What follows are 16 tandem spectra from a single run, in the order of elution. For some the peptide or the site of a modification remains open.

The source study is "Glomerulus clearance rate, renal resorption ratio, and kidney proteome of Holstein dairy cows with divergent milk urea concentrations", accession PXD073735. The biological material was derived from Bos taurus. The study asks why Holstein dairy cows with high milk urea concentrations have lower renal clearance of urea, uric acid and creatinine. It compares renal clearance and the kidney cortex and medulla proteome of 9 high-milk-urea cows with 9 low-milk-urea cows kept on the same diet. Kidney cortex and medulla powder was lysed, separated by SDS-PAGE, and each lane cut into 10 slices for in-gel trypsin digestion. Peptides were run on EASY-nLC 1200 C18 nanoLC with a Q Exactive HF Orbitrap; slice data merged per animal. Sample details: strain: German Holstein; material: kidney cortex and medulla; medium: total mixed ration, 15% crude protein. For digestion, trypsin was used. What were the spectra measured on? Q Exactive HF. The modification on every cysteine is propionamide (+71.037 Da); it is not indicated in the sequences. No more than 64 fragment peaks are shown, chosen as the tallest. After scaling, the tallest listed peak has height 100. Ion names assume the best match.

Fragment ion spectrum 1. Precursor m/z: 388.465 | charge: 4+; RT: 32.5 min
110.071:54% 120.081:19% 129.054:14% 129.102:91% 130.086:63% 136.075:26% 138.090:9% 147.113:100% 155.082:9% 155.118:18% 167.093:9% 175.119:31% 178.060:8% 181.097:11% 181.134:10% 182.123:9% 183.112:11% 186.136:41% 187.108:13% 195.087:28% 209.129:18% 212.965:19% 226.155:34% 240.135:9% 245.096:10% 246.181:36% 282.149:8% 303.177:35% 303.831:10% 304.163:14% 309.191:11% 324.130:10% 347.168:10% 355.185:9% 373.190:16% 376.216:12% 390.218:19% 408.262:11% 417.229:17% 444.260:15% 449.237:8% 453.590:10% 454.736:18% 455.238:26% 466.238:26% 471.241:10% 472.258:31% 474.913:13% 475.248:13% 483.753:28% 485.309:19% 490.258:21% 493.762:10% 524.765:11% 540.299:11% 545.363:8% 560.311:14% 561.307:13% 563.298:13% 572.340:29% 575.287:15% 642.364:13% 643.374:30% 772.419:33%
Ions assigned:
147.113  y1 +K
246.181  y2 +V
485.309  y5 +GT(-h2o)V
572.340  y6 +S
643.374  y7 +A
772.419  y8 +E
455.238  y9^2+ +H
303.831  y9^3+
483.753  y10^2+ +G
540.299  y11^2+ +L
474.913  y14^3+ +PM(ox)V
226.155  b2 +KP
373.190  b3 +M(ox)
472.258  b4 +V
642.364  b6 +LG
390.218  b7^2+ +H
454.736  b8^2+ +E
490.258  b9^2+ +A
129.102  y1-H2O
130.086  y1-NH3
209.129  b2-NH3
309.191  b3-CH4SO
408.262  b4-CH4SO
524.765  b10-H2O^2+
444.260  a4
155.118  internal-T(-h2o)V-CO
167.093  internal-GH-CO
183.112  internal-T(-h2o)V
195.087  internal-GH
240.135  internal-GT(-h2o)V
245.096  internal-PM(ox)
324.130  internal-GHE
110.071  imm. H
475.248  y14^3+ M+1
First choice: KPM(ox)VLGHEASGT(-h2o)VVK
Reliability: 0.50
Alternative assignments: KPM(ox)VLGHEAS(-h2o)GTVVK, 0.40
Taxon: Bos taurus

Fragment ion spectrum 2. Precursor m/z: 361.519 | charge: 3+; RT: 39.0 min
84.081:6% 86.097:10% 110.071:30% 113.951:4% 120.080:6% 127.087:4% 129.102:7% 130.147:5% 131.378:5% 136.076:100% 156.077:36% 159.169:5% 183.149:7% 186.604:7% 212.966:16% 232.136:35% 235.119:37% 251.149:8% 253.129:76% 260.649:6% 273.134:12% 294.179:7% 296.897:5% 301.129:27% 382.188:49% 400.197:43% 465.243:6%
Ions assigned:
156.077  y1 +H
253.129  y2 +P
232.136  y4^2+ +PI
260.649  y5^2+ +G
301.129  b2 +HY
400.197  b3 +V
235.119  y2-H2O
382.188  b3-H2O
273.134  a2
86.097  imm. L/I
110.071  imm. H
136.076  imm. Y
First choice: HYVYGPIPH
Reliability: 0.99
Alternative assignments: none in contention
Chemical formula: C53H71N13O12
Taxon: Bos taurus
Residues the ladder does not order: H1-Y2, P6-I7

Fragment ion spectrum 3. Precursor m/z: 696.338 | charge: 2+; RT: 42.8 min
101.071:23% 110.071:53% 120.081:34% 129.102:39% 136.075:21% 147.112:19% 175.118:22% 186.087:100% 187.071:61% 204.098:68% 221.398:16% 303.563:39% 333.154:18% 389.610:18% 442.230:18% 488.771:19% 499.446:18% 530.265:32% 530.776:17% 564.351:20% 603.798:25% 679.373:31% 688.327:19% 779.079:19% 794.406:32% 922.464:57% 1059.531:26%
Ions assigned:
175.118  y1 +R
564.351  y4 +LIY
679.373  y5 +D
794.406  y6 +N(deam)
922.464  y7 +Q
1059.531  y8 +H
530.265  y8^2+
603.798  y9^2+ +F
186.087  b2 +NA
333.154  b3 +F
101.071  imm. Q
110.071  imm. H
120.081  imm. F
136.075  imm. Y
First choice: NAFHQN(deam)DLIYR
Reliability: 0.98
Alternative assignments: none in contention
Chemical formula: C62H90N18O19
Residues the ladder does not order: N1-A2, L8-Y10

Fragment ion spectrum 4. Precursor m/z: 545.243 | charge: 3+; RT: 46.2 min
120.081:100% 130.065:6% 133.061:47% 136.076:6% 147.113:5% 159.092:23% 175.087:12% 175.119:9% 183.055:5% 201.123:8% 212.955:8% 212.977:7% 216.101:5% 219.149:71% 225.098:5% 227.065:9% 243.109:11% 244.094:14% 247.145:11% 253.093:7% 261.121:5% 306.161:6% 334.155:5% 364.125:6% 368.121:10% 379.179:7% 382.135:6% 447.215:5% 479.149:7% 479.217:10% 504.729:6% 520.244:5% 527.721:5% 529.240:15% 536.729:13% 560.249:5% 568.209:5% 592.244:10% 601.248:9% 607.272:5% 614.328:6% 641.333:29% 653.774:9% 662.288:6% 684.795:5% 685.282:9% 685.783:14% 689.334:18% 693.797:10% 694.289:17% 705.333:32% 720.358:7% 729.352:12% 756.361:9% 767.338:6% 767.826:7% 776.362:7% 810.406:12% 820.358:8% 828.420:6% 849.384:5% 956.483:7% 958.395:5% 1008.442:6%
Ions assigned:
175.119  y1 +R
379.179  y3 +GM(ox)
705.333  y6 +PTQ
820.358  y7 +D
479.217  y8^2+ +H
536.729  y9^2+ +N(deam)
601.248  y10^2+ +E
694.289  y11^2+ +W
767.826  y12^2+ +F
247.145  b2 +VF
641.333  y6-CH4SO
756.361  y7-CH4SO
447.215  y8-CH4SO^2+
504.729  y9-CH4SO^2+
527.721  y9-H2O^2+
592.244  y10-H2O^2+
662.288  y11-CH4SO^2+
685.282  y11-H2O^2+
685.783  y11-NH3^2+
219.149  a2
225.098  internal-N(deam)H-CO
253.093  internal-N(deam)H
306.161  internal-FW-CO
334.155  internal-FW
364.125  internal-EN(deam)H-H2O
368.121  internal-N(deam)HD
382.135  internal-EN(deam)H
120.081  imm. F
159.092  imm. W
First choice: VFWEN(deam)HDPTQGM(ox)R
Reliability: 0.98
Alternative assignments: none in contention
Chemical formula: C71H100N20O23S
Taxon: Bos taurus
Residues the ladder does not order: P8-Q10, G11-M12

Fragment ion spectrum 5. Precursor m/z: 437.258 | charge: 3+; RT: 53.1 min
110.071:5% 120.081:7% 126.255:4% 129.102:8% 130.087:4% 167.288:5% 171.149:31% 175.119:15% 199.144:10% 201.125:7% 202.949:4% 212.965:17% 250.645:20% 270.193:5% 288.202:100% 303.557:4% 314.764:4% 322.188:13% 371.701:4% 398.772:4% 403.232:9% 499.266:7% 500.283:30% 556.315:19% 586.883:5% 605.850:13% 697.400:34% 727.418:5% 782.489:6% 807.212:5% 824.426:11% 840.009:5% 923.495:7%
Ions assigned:
175.119  y1 +R
288.202  y2 +L
403.232  y3 +D
500.283  y4 +P
250.645  y4^2+
556.315  y9^2+
605.850  y10^2+ +V
199.144  b2 +VV
697.400  b6
270.193  y2-H2O
824.426  y7-H2O
171.149  a2
499.266  internal-LRN(deam)N
First choice: VVLRN(deam)NLPDLR
Reliability: 0.65
Alternative assignments: VVLRNN(deam)LPDLR, 0.35
Taxon: Bos taurus

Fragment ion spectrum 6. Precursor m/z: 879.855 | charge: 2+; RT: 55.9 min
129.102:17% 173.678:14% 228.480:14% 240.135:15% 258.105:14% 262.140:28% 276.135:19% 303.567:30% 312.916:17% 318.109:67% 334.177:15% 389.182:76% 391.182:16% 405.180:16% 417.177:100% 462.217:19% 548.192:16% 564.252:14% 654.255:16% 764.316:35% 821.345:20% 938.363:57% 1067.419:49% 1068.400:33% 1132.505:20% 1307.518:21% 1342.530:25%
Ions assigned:
262.140  y2 +DK
391.182  y3 +E
462.217  y4 +A
764.316  y6 +CQ
938.363  y7 +C
1067.419  y8 +E
1342.530  y10 +FQ
318.109  b3 +YN(-nh3)G
417.177  b4 +V
564.252  b5 +F
821.345  b7 +QE
129.102  y1-H2O
389.182  a4
276.135  internal-FQ
405.180  internal-FQE
548.192  internal-CCQA
First choice: YN(-nh3)GVFQECCQAEDK
Reliability: 0.70
Alternative assignments: none in contention

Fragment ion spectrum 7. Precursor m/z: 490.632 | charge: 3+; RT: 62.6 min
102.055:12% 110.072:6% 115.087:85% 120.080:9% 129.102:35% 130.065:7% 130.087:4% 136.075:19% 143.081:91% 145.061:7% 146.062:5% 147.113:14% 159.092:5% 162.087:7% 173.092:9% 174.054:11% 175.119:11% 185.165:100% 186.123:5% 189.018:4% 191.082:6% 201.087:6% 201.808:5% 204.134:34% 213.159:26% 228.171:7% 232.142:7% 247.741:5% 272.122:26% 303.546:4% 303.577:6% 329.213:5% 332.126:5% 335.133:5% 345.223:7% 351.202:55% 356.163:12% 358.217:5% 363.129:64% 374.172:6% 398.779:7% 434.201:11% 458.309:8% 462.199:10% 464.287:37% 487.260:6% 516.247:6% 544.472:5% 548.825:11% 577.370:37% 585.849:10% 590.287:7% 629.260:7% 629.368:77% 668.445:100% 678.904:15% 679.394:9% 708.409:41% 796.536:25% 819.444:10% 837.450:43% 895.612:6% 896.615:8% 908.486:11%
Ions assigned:
175.119  y1 +R
232.142  y2 +G
345.223  y3 +I
458.309  y4 +I
668.445  y6 +PI
796.536  y7 +K
398.779  y7^2+
895.612  y8 +V
585.849  y10^2+ +GW(diox)
629.368  y11^2+ +S
678.904  y12^2+ +V
213.159  b2 +LV
548.825  y9-NH3^2+
185.165  a2
363.129  internal-SGW(diox)
462.199  internal-VSGW(diox)
159.092  imm. W
First choice: LVSGW(diox)VKPIIIGR
Reliability: 0.85
Alternative assignments: none in contention
Chemical formula: C69H116N18O17
Taxon: Bos taurus
Residues the ladder does not order: G4-W5, P8-I9

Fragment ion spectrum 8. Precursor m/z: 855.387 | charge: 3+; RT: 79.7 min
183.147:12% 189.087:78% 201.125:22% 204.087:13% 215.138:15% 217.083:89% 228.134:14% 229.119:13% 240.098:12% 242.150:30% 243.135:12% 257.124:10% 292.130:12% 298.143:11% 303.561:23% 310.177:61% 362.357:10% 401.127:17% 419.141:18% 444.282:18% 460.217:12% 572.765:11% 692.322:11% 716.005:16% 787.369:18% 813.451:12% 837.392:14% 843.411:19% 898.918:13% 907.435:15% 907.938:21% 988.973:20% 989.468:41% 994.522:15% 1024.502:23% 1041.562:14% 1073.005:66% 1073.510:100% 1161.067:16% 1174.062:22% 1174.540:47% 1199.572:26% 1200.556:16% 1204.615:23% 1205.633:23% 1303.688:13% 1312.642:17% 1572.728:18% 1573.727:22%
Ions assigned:
310.177  y2 +YK
1024.502  y8
1572.728  y13
843.411  y14^2+ +L
907.938  y15^2+ +Q(deam)
989.468  y16^2+ +Y
1073.510  y18^2+ +PA
1174.540  y20^2+ +SD
217.083  b2 +SE
419.141  b4 +SD
401.127  b4-H2O
189.087  a2
201.125  internal-SL
215.138  internal-Q(deam)L-CO
243.135  internal-Q(deam)L
257.124  internal-AAN
292.130  internal-YQ
1573.727  y13 M+1
First choice: SESDPAYQ(deam)LYQDAANSLREDYK
Reliability: 0.60
Alternative assignments: SESDPAYQLYQ(deam)DAANSLREDYK, 0.20

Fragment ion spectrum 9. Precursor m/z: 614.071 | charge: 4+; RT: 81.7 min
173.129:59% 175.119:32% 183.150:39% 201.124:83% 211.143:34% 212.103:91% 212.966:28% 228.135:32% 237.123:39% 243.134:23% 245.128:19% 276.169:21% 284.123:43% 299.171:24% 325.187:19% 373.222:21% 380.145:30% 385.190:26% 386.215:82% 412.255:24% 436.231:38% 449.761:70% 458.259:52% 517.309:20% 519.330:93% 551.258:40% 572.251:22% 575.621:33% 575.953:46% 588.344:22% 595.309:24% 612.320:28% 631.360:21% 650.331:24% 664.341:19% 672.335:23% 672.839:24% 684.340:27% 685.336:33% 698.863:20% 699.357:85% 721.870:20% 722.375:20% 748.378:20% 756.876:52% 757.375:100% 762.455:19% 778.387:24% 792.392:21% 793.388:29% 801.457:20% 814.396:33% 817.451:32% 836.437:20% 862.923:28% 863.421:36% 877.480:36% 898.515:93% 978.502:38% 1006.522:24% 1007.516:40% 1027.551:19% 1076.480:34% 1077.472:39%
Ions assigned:
175.119  y1 +R
436.231  y3 +FN
551.258  y4 +D
650.331  y5 +V
778.387  y6 +Q
978.502  y8 +SI
672.335  y11^2+ +IDH
721.870  y12^2+ +V
228.135  b2 +IN
325.187  b3 +P
612.320  b5 +IC
672.839  y11^2+ M+1
722.375  y12^2+ M+1
First choice: INPICPADLVIDHSIQVDFNR selected as M+3
Reliability: 0.90
Alternative assignments: none in contention
Chemical formula: C108H172N30O33S
Taxon: Bos taurus
Residues the ladder does not order: I1-N2, I4-C5, P6-L9, I11-H13, S14-I15, F19-N20

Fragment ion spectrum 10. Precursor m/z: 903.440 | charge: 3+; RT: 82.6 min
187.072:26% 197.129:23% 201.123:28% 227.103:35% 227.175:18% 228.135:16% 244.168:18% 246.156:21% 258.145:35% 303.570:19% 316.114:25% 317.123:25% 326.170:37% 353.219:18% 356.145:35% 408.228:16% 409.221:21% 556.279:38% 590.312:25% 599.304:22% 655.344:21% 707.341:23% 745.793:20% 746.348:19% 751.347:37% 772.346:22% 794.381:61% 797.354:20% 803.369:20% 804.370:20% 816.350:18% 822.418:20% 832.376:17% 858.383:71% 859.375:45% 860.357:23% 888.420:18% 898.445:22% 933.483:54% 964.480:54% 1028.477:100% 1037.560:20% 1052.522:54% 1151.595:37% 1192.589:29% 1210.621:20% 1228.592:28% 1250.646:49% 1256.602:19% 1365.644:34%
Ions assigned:
246.156  y2 +AR
409.221  y3 +Y
858.383  y7
1028.477  y9 +GL
201.123  b2 +SL
258.145  b3 +G
933.483  b9
707.341  y6-CH4SO
794.381  y7-CH4SO
964.480  y9-CH4SO
353.219  b4-H2O
228.135  internal-GGL
326.170  internal-VPE
356.145  internal-PEE
First choice: SLGLFGMQVPEEYGGLGLSNTM(ox)YAR selected as M+2
Reliability: 0.90
Alternative assignments: none in contention
Chemical formula: C119H184N30O38S2
Taxon: Bos taurus
Residues the ladder does not order: S1-L2, L4-V9, P10-L16, G17-L18, S19-M22, A24-R25

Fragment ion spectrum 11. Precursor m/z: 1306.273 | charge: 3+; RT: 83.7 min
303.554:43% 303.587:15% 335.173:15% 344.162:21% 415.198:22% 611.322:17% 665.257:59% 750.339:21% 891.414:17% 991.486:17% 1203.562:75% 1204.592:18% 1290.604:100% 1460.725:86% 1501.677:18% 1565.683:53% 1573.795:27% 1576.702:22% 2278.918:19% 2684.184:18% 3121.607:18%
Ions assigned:
1203.562  y23^2+
1290.604  b14
1565.683  b17 +SMG
1501.677  b31^2+
First choice: IGGGIGFGGLEAM(ox)NSMGGFGGVGRMGELYRGAMTSSMER selected as M+3
Reliability: 0.30
Alternative assignments: IGGGIGFGGLEAMNSM(ox)GGFGGVGRMGELYRGAMTSSMER selected as M+3, 0.20

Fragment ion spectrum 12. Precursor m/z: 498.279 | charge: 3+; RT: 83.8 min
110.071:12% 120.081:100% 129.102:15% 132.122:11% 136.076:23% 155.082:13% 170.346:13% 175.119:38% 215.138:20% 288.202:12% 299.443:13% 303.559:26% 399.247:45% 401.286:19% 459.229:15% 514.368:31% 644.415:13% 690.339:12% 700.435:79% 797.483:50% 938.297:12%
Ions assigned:
175.119  y1 +R
288.202  y2 +L
401.286  y3 +L
514.368  y4 +L
700.435  y6 +GE
797.483  y7 +P
399.247  y7^2+
215.138  a2
155.082  internal-PG
120.081  imm. F
First choice: LEAFSFPGELLLR selected as M+1
Reliability: 0.99
Alternative assignments: none in contention
Chemical formula: C71H110N16O19
Taxon: Bos taurus
Residues the ladder does not order: L1-F6, G8-E9

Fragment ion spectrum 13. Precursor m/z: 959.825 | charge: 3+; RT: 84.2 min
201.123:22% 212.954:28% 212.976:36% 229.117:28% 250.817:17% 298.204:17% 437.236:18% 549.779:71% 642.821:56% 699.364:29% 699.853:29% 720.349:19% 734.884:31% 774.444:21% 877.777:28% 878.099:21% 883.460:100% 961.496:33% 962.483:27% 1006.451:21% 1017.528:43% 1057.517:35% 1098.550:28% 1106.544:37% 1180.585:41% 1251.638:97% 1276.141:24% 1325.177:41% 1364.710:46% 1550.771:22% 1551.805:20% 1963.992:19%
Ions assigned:
774.444  y7
1017.528  y9 +NE
1180.585  y10 +Y
1251.638  y11 +A
1364.710  y12 +I
1550.771  y13 +W
1106.544  y19^2+
1276.141  y22^2+ +PEL
229.117  b2 +VE
201.123  a2
437.236  internal-PPEL
First choice: VEPPELPADLQHWIAYNEASSQLLR selected as M+1
Reliability: 0.90
Alternative assignments: none in contention
Chemical formula: C130H198N34O40
Taxon: Bos taurus
Residues the ladder does not order: V1-E2, P4-L6, P7-H12, N17-E18, A19-R25

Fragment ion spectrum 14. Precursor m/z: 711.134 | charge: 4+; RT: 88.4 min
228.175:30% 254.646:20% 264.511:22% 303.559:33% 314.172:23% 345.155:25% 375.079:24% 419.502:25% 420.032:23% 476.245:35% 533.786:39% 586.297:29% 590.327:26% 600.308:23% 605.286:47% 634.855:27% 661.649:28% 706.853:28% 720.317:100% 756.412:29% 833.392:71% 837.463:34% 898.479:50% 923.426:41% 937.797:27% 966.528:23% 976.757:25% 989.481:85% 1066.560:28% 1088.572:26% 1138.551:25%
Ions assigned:
476.245  y4
605.286  y5 +E
720.317  y6 +D
833.392  y7 +L
989.481  y9 +GV
1088.572  y10 +V
600.308  b5
898.479  b9
634.855  b13^2+
1066.560  b11-H2O
533.786  b11-H2O^2+
590.327  b12-H2O^2+
314.172  internal-LAE
First choice: ITFHTLGGAVSLAELLEVGVLDEETAR selected as M+1
Reliability: 0.90
Alternative assignments: none in contention
Chemical formula: C126H206N32O42
Taxon: Bos taurus
Residues the ladder does not order: I1-T5, L6-A9, V10-A13, E14-E17, G19-V20, E24-R27

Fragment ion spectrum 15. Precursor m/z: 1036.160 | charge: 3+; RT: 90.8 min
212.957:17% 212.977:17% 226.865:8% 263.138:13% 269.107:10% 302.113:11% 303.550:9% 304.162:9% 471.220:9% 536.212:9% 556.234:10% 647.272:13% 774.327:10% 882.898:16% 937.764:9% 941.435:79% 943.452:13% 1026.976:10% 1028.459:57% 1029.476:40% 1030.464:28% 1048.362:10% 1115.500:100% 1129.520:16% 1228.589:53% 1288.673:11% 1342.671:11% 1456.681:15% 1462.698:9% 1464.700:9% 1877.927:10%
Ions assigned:
304.162  y2 +ER
941.435  y7
471.220  y7^2+
1028.459  y8 +S
1115.500  y9 +S
1456.681  y12 +DLL
269.107  b2 +MH
556.234  b5 +VGM
1030.464  b9
1129.520  b10 +V
1228.589  b11 +V
1462.698  b13 +SF
1029.476  p-H2O^3+
302.113  internal-WD
536.212  internal-SFWD
First choice: MHVGMFAQQVVSFWDLLSSPYFTEER selected as M+2
Reliability: 0.90
Alternative assignments: none in contention
Chemical formula: C143H206N34O40S2
Taxon: Bos taurus
Residues the ladder does not order: M1-H2, V3-M5, F6-Q9, S12-F13, D15-L17, P20-E24, E25-R26

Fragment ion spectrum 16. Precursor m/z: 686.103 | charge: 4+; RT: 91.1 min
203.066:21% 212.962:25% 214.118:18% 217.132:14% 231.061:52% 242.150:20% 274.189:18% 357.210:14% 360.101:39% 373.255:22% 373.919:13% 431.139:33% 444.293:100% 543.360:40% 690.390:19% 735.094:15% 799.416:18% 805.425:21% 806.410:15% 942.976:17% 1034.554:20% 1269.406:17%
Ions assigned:
274.189  y2 +VR
373.255  y3 +V
444.293  y4 +A
543.360  y5 +V
690.390  y6 +M(ox)
805.425  y7 +D
1034.554  y19^2+
231.061  b2 +DD
360.101  b3 +E
431.139  b4 +A
203.066  a2
214.118  internal-AAA
242.150  internal-AAV
First choice: DDEAAAVALSSLIHALDELDM(ox)VAVVR selected as M+2
Reliability: 0.90
Alternative assignments: none in contention
Chemical formula: C117H195N31O42S
Taxon: Bos taurus
Residues the ladder does not order: A5-V7, A8-L19, V25-R26